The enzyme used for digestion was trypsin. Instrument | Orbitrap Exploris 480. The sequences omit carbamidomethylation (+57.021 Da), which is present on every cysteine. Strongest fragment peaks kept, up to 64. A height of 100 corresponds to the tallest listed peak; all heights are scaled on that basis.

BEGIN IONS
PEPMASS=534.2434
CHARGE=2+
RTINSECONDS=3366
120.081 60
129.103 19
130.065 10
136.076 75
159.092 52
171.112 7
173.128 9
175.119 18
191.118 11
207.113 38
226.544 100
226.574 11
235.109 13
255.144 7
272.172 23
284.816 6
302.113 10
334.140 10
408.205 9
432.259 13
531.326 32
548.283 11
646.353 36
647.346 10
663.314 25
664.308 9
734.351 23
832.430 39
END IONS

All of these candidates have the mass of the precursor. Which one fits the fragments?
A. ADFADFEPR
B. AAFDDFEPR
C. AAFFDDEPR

Answer: A

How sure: 99%
Peak assignments: 120.081 is imm. F, 175.119 is y1, 255.144 is y2-NH3, 272.172 is y2, 334.140 is b3, 548.283 is y4, 663.314 is y5, 734.351 is y6